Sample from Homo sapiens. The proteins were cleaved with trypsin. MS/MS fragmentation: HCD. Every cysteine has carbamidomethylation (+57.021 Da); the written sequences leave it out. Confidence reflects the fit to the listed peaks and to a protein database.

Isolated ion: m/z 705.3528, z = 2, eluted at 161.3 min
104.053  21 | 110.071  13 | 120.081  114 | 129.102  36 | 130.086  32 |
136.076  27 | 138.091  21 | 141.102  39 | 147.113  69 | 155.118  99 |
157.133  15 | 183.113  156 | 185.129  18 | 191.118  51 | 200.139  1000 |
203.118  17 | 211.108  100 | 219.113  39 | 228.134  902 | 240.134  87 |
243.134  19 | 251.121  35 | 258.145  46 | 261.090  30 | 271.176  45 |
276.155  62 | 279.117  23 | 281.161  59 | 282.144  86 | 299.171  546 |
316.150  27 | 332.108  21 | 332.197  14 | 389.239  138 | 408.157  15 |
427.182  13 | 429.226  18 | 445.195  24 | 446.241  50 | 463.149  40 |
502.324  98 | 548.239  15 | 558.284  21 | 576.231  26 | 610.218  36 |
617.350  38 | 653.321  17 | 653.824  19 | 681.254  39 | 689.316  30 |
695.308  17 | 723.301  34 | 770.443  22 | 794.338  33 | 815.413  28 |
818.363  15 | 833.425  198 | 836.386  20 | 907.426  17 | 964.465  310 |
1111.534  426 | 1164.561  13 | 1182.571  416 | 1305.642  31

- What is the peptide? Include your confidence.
  NLAFMESDILEK (very high, 99%)

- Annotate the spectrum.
  104.05 immonium M, 120.08 immonium F, 129.10 y1-H2O, 130.09 y1-NH3, 147.11 y1, 157.13 int. LA-CO, 185.13 int. LA, 191.12 int. AF-CO, 200.14 a2, 211.11 b2-NH3, 219.11 int. AF, 228.13 b2, 243.13 int. LE, 251.12 int. FM-CO, 258.15 y2-H2O, 261.09 int. ME, 271.18 a3, 276.16 y2, 279.12 int. FM, 281.16 b3-H2O, 282.14 b3-NH3, 299.17 b3, 316.15 int. SDI, 332.11 int. ESD, 332.20 int. LAF, 389.24 y3, 408.16 int. FME, 445.20 int. ESDI, 446.24 b4, 463.15 int. MESD, 502.32 y4, 617.35 y5, 815.41 y7-H2O, 833.43 y7, 964.47 y8, 1111.53 y9, 1164.56 y10-H2O, 1182.57 y10

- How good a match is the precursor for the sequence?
  The mass error is +0.2 ppm, as the calculated m/z is 705.3527.

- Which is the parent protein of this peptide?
  Cytochrome P450 2C19 (CYP2C19, P33261), residues 236 to 247.

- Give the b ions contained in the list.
  b2, b3 and b4.